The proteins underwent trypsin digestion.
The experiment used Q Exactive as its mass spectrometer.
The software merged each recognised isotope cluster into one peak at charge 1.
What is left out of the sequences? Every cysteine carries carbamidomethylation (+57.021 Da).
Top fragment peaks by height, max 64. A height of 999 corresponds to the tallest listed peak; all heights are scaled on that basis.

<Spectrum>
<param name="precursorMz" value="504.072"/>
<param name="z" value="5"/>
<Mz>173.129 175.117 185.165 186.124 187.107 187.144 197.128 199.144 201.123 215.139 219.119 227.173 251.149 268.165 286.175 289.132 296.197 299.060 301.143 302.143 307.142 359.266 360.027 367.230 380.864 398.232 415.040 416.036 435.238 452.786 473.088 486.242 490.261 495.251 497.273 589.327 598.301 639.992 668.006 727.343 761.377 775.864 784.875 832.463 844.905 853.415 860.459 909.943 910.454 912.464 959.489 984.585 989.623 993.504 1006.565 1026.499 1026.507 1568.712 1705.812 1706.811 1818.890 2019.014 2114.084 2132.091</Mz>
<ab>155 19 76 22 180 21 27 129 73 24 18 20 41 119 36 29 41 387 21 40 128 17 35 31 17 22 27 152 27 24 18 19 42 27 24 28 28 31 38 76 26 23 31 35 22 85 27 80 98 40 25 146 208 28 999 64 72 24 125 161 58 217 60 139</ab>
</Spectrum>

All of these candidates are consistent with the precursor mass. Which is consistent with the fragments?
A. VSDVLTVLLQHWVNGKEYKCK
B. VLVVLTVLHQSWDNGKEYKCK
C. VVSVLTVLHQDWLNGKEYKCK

C, VVSVLTVLHQDWLNGKEYKCK.

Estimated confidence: 99%
Peak assignments: y16 (2019.014), y13 13C (1706.811), y17 (2132.091), b2 (199.144), y2 (307.142), y13 (1705.812), b3-H2O (268.165), y13^2+ (853.415), y14^2+ (909.943), y5 (727.343), y8 (1026.507), y17-H2O (2114.084), y14 (1818.890), y7 (912.464), b3 (286.175), y12^2+ (784.875), y15^3+ (639.992), b4-H2O (367.230), y2-H2O (289.132), y4 (598.301), y3 (435.238), y15^2+ (959.489), y12-H2O^2+ (775.864), y13-NH3^2+ (844.905)